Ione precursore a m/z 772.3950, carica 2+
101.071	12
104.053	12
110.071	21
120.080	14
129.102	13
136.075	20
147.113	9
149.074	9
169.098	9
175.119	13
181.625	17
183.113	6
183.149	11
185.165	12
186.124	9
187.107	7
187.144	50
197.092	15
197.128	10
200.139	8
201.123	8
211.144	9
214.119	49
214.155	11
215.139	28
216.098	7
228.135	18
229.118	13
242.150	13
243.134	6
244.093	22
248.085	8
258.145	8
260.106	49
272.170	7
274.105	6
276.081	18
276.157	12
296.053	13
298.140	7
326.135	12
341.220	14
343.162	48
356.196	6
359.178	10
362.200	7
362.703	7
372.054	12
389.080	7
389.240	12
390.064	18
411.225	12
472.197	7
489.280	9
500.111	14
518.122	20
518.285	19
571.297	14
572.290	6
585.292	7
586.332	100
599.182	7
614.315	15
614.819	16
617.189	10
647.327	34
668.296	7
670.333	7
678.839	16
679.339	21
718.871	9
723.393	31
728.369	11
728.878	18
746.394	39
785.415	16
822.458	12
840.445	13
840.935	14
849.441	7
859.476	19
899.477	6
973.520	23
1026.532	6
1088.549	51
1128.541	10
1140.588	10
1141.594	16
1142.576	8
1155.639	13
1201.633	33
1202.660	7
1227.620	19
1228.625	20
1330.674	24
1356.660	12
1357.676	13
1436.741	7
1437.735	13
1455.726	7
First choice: VNELDNLVEELEK, probability 99%
Monoisotopic mass: 1542.7777 Da; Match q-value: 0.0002; Observed mass: 1542.775 Da; Order not shown by the fragments: V1-N2
Peak labels: [(129.10, "y1-H2O"), (147.11, "y1"), (186.12, "a2"), (197.09, "b2-NH3"), (214.12, "b2"), (258.15, "y2-H2O"), (276.16, "y2"), (326.14, "b3-NH3"), (343.16, "b3"), (389.24, "y3"), (518.29, "y4"), (647.33, "y5"), (668.30, "b6-NH3"), (746.39, "y6"), (859.48, "y7"), (973.52, "y8"), (1088.55, "y9"), (1201.63, "y10"), (1330.67, "y11")]

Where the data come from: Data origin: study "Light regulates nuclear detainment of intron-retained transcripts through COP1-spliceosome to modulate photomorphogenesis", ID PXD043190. Organism: Arabidopsis thaliana. Recorded for this sample: genotype: DCS3 overexpression (HA tag); treatment: immunoprecipitation bait DCS3 (HA tag). Proteins were cut into peptides with trypsin. Precursors were fragmented using HCD; instrument: Orbitrap Fusion.